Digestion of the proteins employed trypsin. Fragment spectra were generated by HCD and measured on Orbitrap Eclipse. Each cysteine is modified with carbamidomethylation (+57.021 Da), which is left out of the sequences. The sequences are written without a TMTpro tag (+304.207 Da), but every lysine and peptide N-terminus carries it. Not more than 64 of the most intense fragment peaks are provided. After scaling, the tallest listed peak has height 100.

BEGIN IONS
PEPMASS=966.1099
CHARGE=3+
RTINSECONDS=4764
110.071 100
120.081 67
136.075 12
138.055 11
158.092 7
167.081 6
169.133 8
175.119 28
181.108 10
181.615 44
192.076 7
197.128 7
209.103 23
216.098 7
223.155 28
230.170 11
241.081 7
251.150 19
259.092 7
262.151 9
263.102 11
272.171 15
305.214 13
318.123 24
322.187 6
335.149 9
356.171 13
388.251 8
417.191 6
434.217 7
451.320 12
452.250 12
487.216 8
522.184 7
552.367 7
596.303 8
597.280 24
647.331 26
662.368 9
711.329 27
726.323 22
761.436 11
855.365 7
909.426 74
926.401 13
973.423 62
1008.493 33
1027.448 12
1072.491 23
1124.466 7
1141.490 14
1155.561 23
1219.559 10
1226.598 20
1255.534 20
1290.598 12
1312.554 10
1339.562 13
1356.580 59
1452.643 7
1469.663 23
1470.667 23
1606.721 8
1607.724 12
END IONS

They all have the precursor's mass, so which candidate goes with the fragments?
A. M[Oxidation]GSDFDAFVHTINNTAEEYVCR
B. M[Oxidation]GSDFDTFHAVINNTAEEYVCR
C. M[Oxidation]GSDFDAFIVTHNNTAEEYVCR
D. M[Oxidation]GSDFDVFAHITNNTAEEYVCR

Answer: D
Per candidate, the matched b and y ions number 17 for A, 14 for B, 14 for C and 20 for D.

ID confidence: high, 99%
Marked peaks: 175.119 [y1+] | 335.149 [y2+] | 434.217 [y3+] | 597.280 [y4+] | 726.323 [y5+] | 855.365 [y6+] | 926.401 [y7+] | 1027.448 [y8+] | 1141.490 [y9+] | 1255.534 [y10+] | 1356.580 [y11+] | 1469.663 [y12+] | 1606.721 [y13+] | 452.250 [b1+] | 596.303 [b3+] | 711.329 [b4+] | 973.423 [b6+] | 1072.491 [b7+] | 1219.559 [b8+] | 1290.598 [b9+] | 158.092 [y1-NH3+] | 318.123 [y2-NH3+] | 417.191 [y3-NH3+] | 1124.466 [y9-NH3+] | 1339.562 [y11-NH3+] | 1452.643 [y12-NH3+] | 647.331 [b4-CH4SO+] | 909.426 [b6-CH4SO+] | 1008.493 [b7-CH4SO+] | 1155.561 [b8-CH4SO+] | 1226.598 [b9-CH4SO+] | 181.108 [int AH-CO] | 209.103 [int AH] | 216.098 [int TN] | 223.155 [int HI-CO] | 241.081 [int EE-H2O] | 251.150 [int HI] | 259.092 [int EE] | 263.102 [int DF] | 322.187 [int AHI] | 356.171 [int FAH] | 110.071 [imm. H] | 120.081 [imm. F] | 136.075 [imm. Y] | 305.214 [whole tag] | 1470.667 [y12+ isotope] | 1607.724 [y13+ isotope]